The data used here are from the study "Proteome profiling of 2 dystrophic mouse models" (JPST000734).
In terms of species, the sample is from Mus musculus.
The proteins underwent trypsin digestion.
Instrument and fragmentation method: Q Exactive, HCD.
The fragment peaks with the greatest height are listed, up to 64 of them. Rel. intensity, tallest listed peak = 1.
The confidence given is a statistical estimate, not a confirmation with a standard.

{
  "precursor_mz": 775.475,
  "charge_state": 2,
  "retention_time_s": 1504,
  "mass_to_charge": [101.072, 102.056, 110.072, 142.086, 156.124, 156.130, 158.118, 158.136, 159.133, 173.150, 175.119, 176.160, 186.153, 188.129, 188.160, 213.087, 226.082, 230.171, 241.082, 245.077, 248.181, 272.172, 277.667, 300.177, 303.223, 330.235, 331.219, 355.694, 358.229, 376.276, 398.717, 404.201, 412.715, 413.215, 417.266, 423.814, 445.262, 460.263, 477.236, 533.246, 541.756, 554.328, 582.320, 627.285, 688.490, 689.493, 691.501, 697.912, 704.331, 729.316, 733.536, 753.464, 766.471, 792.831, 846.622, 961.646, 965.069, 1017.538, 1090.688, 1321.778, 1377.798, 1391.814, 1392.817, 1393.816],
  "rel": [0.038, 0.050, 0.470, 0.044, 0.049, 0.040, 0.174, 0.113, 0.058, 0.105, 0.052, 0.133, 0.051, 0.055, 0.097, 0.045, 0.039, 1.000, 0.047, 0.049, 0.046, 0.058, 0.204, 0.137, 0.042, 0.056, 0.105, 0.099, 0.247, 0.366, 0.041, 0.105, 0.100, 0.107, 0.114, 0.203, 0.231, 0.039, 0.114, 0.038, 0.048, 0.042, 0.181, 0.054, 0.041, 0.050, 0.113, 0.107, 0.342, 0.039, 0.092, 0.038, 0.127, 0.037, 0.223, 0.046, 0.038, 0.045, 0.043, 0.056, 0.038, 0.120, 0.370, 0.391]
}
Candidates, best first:
* [TMT6plex]-TEEDIK[TMT6plex]K[TMT6plex], probable
* [TMT6plex]-TEEDLK[TMT6plex]K[TMT6plex], outside chance
Mass alone cannot separate the I and L versions.
Modified residues: a TMT 6/10/11-plex tag on the N-terminus, a TMT 6/10/11-plex tag on K6 and a TMT 6/10/11-plex tag on K7
Stretches of unproven order: none
Matched peaks under the best match: 230.171 is intact tag; 376.276 is y1; 704.331 is b4; 846.622 is y3; 766.471 is prec-H2O++; 331.219 is b1; 733.536 is y2; 102.056 is imm E; 961.646 is y4; 1090.688 is y5; 303.223 is a1; 460.263 is b2